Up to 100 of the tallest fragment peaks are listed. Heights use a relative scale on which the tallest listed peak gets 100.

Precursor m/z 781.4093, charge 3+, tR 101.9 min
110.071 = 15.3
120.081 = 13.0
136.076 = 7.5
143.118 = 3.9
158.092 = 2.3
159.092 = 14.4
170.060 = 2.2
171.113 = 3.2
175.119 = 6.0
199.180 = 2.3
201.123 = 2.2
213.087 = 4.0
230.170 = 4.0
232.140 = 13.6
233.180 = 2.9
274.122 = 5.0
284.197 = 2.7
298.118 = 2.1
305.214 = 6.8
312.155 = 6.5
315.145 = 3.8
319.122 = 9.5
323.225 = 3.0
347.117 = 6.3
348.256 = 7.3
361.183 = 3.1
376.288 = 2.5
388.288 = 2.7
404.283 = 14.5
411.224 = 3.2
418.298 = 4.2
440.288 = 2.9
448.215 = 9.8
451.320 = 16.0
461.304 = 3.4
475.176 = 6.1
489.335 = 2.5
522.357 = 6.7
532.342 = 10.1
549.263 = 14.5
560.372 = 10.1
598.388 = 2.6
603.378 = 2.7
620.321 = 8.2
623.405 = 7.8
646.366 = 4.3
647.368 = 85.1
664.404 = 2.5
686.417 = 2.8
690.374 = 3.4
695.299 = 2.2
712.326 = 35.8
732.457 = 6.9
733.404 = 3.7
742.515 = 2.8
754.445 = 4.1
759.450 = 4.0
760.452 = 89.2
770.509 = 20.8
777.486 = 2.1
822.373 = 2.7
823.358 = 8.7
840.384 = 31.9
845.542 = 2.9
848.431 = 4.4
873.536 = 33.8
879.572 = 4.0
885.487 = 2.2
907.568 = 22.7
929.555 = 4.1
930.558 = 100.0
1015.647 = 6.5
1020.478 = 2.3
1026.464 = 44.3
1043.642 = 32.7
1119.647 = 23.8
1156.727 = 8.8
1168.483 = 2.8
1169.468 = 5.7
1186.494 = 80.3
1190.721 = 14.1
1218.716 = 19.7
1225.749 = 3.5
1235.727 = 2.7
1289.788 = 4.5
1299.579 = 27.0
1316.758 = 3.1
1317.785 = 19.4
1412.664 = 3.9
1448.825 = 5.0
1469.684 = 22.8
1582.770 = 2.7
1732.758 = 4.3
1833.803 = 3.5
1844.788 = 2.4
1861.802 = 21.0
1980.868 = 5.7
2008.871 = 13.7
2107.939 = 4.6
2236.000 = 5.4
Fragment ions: 175.119 = y1, 232.140 = y2, 361.183 = y3, 448.215 = y4, 549.263 = y5, 712.326 = y6, 840.384 = y7, 1026.464 = y8, 1186.494 = y9, 1299.579 = y10, 1412.664 = y11, 1469.684 = y12, 1582.770 = y13, 848.431 = y14^2, 404.283 = b1, 532.342 = b2, 647.368 = b3, 760.452 = b4, 873.536 = b5, 930.558 = b6, 1043.642 = b7, 1156.727 = b8, 1316.758 = b9, 158.092 = y1-NH3, 695.299 = y6-NH3, 822.373 = y7-H2O, 823.358 = y7-NH3, 1168.483 = y9-H2O, 1169.468 = y9-NH3, 376.288 = a1, 732.457 = a4, 845.542 = a5, 1015.647 = a7, 143.118 = IG-CO internal, 171.113 = IG internal, 274.122 = IC(cam) internal, 284.197 = LIG internal, 315.145 = WQ internal, 319.122 = C(cam)W-CO internal, 347.117 = C(cam)W internal, 475.176 = C(cam)WQ internal, 136.076 = Y immonium, 159.092 = W immonium, 305.214 = cleaved tag
Interpretation: (tmtpro)-VQDLIGLIC(cam)WQYTSEGR, probability 99%
Modified residues: a TMTpro tag on the N-terminus and carbamidomethylation on C9
Theoretical neutral mass: 2341.2061 Da
Matched intensity: 68%
Backbone bonds with an ion: 16 of 16
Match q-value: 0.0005
Precursor neutral mass: 2341.206 Da

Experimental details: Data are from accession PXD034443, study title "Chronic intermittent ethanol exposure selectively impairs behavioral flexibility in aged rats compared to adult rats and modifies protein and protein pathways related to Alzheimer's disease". The biological source of the sample is Rattus norvegicus. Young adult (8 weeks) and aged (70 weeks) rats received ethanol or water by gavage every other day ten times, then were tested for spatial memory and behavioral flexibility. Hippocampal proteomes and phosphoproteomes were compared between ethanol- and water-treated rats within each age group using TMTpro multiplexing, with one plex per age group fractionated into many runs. Recorded for this sample: material: hippocampus; time: aged (70 weeks old at start); tmt mix: ethanol gavage and water gavage rats; fraction: 19. The digestion used trypsin. Analysis was carried out on Q Exactive HF.